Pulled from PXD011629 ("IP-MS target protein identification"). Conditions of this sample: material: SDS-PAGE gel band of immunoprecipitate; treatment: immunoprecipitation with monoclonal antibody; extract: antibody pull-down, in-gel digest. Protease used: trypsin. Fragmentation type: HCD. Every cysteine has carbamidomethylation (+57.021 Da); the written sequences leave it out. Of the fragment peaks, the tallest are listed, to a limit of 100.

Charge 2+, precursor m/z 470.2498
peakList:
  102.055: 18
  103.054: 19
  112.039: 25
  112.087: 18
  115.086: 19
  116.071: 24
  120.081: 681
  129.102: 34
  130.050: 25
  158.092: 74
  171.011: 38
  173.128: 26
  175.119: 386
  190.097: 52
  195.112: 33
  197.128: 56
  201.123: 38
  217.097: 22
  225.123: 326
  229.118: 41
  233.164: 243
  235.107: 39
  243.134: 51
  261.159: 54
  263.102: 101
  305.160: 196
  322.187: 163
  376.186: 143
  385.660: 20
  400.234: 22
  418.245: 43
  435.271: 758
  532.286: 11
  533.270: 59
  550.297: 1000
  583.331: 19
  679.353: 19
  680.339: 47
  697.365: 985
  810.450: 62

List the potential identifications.
(ac)-SLFDLFR
P(correct): 0.99

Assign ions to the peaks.
550.297: y(4), 697.365: y(5), 435.271: y(3), 120.081: Imm-F, 175.119: y(1), 225.123: b(2)-H2O, 233.164: internal-LF-CO, 305.160: y(2)-NH3, 322.187: y(2), 376.186: internal-LFD, 263.102: internal-FD, 158.092: y(1)-NH3, 810.450: y(6), 533.270: y(4)-NH3, 261.159: internal-LF, 243.134: b(2), 680.339: y(5)-NH3, 418.245: y(3)-NH3, 229.118: internal-DL, 235.107: internal-FD-CO, 201.123: internal-DL-CO, 130.050: b(1), 679.353: y(5)-H2O, 102.055: a(1), 112.087: Imm-R-NH3, 532.286: y(4)-H2O

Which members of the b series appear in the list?
b1 and b2.

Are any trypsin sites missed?
The peptide contains none.